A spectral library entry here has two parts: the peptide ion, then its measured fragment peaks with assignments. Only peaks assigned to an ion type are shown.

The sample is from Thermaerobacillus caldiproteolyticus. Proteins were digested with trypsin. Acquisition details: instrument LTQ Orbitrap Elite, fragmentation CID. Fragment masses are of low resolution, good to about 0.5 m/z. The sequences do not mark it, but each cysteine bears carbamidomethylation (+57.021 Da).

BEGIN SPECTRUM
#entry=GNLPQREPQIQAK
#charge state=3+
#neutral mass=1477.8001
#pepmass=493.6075
m/z & RelativeIntensity & Annotation \\
172.0 & 83 & b2 \\
257.0 & 24 & a3 \\
285.1 & 71 & b3 \\
342.7 & 29 & y6++ \\
436.7 & 70 & y11+++ \\
476.3 & 27 & y8-H2O++ \\
482.4 & 86 & a5 \\
485.3 & 69 & y8++ \\
598.1 & 1000 & y10++ \\
654.6 & 86 & y11++ \\
684.4 & 46 & y6 \\
685.4 & 17 & y6 iso1 \\
END SPECTRUM
Confidence in the match: 99%

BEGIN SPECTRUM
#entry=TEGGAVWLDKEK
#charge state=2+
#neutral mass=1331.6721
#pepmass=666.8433
m/z & RelativeIntensity & Annotation \\
231.0 & 191 & b2 \\
259.1 & 114 & y2-NH3 \\
386.3 & 119 & y3-H2O \\
398.1 & 255 & b5-H2O \\
404.2 & 394 & y3 \\
497.2 & 198 & b6-H2O \\
501.2 & 159 & y4-H2O \\
519.3 & 234 & y4 \\
551.8 & 1000 & y10++ \\
616.5 & 122 & y11++ \\
632.3 & 347 & y5 \\
658.1 & 419 & precursor-H2O++ \\
818.4 & 961 & y6 \\
819.5 & 377 & y6 iso1 \\
917.5 & 434 & y7 \\
918.5 & 218 & y7 iso1 \\
929.4 & 174 & b9 \\
988.7 & 128 & y8 \\
1102.6 & 610 & y10 \\
1103.6 & 328 & y10 iso1 \\
1186.5 & 154 & b11 \\
END SPECTRUM
Confidence in the match: 99%